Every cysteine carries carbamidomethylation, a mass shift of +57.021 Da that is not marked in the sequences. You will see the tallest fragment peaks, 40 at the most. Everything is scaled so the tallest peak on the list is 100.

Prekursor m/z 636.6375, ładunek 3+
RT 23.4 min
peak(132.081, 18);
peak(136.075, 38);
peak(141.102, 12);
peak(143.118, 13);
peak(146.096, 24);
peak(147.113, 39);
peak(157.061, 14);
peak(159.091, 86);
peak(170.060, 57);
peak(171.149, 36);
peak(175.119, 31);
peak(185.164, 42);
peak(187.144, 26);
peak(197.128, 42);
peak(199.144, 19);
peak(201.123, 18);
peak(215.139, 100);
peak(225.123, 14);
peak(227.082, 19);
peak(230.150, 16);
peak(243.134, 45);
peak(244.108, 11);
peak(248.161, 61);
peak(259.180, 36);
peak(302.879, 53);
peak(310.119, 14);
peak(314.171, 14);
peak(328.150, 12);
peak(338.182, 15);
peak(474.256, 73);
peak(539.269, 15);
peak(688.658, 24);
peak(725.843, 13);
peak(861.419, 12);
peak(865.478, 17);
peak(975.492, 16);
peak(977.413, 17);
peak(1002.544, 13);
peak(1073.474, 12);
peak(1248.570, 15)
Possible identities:
#1 WGTLTDCVVMRDPQ(deam)TK: 90%
Mods: deamidation on Q14; Chemical formula: C81H130N22O27S2; Precursor mass error: -0.5 ppm; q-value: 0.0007; Measured neutral mass: 1906.891 Da; Residues whose order the peaks leave open: T3-L4, T5-V8, V9-D12, P13-Q14
What each peak is: y1 147.113, immonium W 159.091, y2-H2O 230.150, b2 244.108, y2 248.161, internal PQ(deam)T 328.150, y4 474.256, y12 2+ 725.843, y15 2+ 861.419, y8 975.492

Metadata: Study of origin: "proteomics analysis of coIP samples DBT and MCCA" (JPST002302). This one is from Mus musculus. The sample: genotype: wild type; treatment: IgG control pull-down. The enzyme used for digestion was trypsin. Measured on Q Exactive (HCD).